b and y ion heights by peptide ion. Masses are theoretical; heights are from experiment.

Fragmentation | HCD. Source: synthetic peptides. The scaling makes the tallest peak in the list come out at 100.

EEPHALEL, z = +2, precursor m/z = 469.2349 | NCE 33
mz 132.102 abund 100 y_1
mz 259.092 abund 10 b_2
mz 340.192 abund 3 y_6++
mz 493.204 abund 9 b_4
mz 564.241 abund 22 b_5
mz 582.325 abund 6 y_5
mz 677.325 abund 16 b_6
mz 679.377 abund 25 y_6
mz 806.368 abund 9 b_7

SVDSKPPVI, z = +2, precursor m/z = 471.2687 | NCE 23
mz 132.102 abund 10 y_1
mz 187.108 abund 37 b_2
mz 302.135 abund 5 b_3
mz 356.187 abund 9 b_7++
mz 389.167 abund 1 b_4
mz 405.721 abund 3 b_8++
mz 425.276 abund 21 y_4
mz 427.753 abund 1 y_8++
mz 517.262 abund 1 b_5
mz 553.371 abund 3 y_5
mz 640.403 abund 10 y_6
mz 755.430 abund 100 y_7
mz 810.436 abund 14 b_8

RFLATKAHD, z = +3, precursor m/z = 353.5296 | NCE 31
mz 134.045 abund 12 y_1
mz 235.622 abund 2 y_4++
mz 271.104 abund 74 y_2
mz 286.145 abund 7 y_5++
mz 304.177 abund 97 b_2
mz 321.664 abund 3 y_6++
mz 342.141 abund 49 y_3
mz 394.742 abund 4 b_7++
mz 417.261 abund 100 b_3
mz 463.272 abund 8 b_8++
mz 470.236 abund 25 y_4
mz 488.298 abund 43 b_4
mz 571.283 abund 22 y_5
mz 589.346 abund 8 b_5
mz 642.321 abund 11 y_6
mz 717.441 abund 3 b_6

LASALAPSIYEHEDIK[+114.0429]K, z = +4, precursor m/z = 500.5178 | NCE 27
mz 147.113 abund 9 y_1
mz 185.128 abund 19 b_2
mz 272.160 abund 17 b_3
mz 343.198 abund 25 b_4
mz 389.251 abund 9 y_2
mz 442.235 abund 11 y_6++
mz 456.282 abund 26 b_5
mz 491.584 abund 100 y_11+++
mz 502.335 abund 3 y_3
mz 527.319 abund 11 b_6
mz 588.288 abund 32 y_8++
mz 617.362 abund 8 y_4
mz 644.830 abund 24 y_9++
mz 688.346 abund 51 y_10++
mz 736.873 abund 79 y_11++
mz 746.404 abund 9 y_5
mz 772.391 abund 14 y_12++
mz 828.933 abund 4 y_13++
mz 883.463 abund 10 y_6
mz 1012.506 abund 4 y_7
mz 1175.569 abund 6 y_8

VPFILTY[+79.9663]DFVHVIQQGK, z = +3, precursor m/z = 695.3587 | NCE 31
mz 147.113 abund 4 y_1
mz 197.128 abund 22 b_2
mz 204.134 abund 13 y_2
mz 332.193 abund 10 y_3
mz 344.197 abund 17 b_3
mz 405.235 abund 17 y_7++
mz 454.769 abund 2 y_8++
mz 457.281 abund 8 b_4
mz 460.251 abund 11 y_4
mz 528.303 abund 2 y_9++
mz 570.365 abund 1 b_5
mz 573.336 abund 21 y_5
mz 672.404 abund 16 y_6
mz 706.836 abund 9 b_11++
mz 707.332 abund 16 y_11++
mz 756.370 abund 3 b_12++
mz 757.856 abund 55 y_12++
mz 809.463 abund 26 y_7
mz 814.398 abund 100 y_13++
mz 870.940 abund 58 y_14++
mz 908.531 abund 7 y_8
mz 944.474 abund 40 y_15++
mz 993.000 abund 10 y_16++
mz 1029.469 abund 2 b_8
mz 1170.627 abund 5 y_10
mz 1176.538 abund 4 b_9
mz 1275.606 abund 2 b_10
mz 1413.656 abund 2 y_11
mz 1514.704 abund 4 y_12

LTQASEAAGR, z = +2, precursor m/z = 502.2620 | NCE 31
mz 175.119 abund 5 y_1
mz 215.139 abund 25 b_2
mz 232.140 abund 11 y_2
mz 295.648 abund 4 y_6++
mz 303.178 abund 14 y_3
mz 343.198 abund 9 b_3
mz 374.215 abund 28 y_4
mz 395.196 abund 14 y_8++
mz 414.235 abund 8 b_4
mz 445.720 abund 13 y_9++
mz 503.257 abund 20 y_5
mz 590.289 abund 71 y_6
mz 661.326 abund 100 y_7
mz 789.385 abund 70 y_8
mz 890.433 abund 15 y_9

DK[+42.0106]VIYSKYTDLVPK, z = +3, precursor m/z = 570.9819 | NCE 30
mz 147.113 abund 8 y_1
mz 244.166 abund 100 y_2
mz 286.140 abund 63 b_2
mz 343.234 abund 2 y_3
mz 385.208 abund 29 b_3
mz 456.318 abund 6 y_4
mz 482.279 abund 3 y_8++
mz 498.292 abund 6 b_4
mz 525.795 abund 11 y_9++
mz 571.345 abund 14 y_5
mz 607.327 abund 35 y_10++
mz 628.314 abund 5 b_10++
mz 661.356 abund 2 b_5
mz 663.869 abund 46 y_11++
mz 672.393 abund 11 y_6
mz 713.403 abund 55 y_12++
mz 748.388 abund 2 b_6
mz 835.456 abund 19 y_7
mz 963.551 abund 3 y_8
mz 1050.583 abund 7 y_9
mz 1213.646 abund 8 y_10
mz 1255.620 abund 2 b_10

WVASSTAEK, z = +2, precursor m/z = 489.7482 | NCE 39
mz 147.113 abund 32 y_1
mz 276.155 abund 37 y_2
mz 286.155 abund 18 b_2
mz 347.193 abund 45 y_3
mz 357.192 abund 2 b_3
mz 448.240 abund 28 y_4
mz 535.272 abund 25 y_5
mz 622.304 abund 38 y_6
mz 693.341 abund 100 y_7
mz 703.341 abund 3 b_7
mz 792.410 abund 31 y_8